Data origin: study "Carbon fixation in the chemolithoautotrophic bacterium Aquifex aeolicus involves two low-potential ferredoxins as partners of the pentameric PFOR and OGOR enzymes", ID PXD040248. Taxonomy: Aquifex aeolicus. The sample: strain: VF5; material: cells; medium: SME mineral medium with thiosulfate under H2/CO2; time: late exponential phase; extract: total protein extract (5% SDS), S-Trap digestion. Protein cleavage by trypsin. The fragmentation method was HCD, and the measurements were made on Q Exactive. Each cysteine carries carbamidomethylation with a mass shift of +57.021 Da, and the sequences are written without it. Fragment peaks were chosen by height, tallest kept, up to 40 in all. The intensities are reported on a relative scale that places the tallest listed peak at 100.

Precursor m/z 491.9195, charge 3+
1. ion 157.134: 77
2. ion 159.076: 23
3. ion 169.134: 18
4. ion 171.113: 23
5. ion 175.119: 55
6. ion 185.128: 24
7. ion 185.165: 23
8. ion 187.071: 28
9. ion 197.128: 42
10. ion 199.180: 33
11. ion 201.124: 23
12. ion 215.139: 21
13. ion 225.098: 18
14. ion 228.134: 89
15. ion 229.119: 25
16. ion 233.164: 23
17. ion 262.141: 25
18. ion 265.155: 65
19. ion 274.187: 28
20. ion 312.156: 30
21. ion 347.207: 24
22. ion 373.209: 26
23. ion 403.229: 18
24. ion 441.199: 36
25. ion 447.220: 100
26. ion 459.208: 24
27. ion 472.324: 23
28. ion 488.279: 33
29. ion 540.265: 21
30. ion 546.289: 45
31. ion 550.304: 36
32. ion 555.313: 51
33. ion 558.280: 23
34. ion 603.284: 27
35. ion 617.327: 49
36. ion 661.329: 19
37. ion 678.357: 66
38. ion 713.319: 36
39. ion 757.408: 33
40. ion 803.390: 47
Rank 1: ETVEVIGEAVGQDK
Estimated probability: 0.99
Modifications: none; Molecular formula: C62H104N16O25; Monoisotopic mass: 1472.7359 Da; Precursor error: +0.6 ppm; Intensity explained: 34%; From protein: Glutaredoxin-like protein (gua, O66753); Residues: 46-59; Taxon: Aquifex aeolicus; Order taken from the database: E1-E4, G7-E8, G11-Q12, D13-K14
Fragment annotation: [(228.134, "internal AVG"), (262.141, "y2"), (312.156, "b3-H2O"), (441.199, "b4-H2O"), (447.220, "y4"), (459.208, "b4"), (540.265, "b5-H2O"), (546.289, "y5"), (558.280, "b5"), (617.327, "y6"), (803.390, "y8")]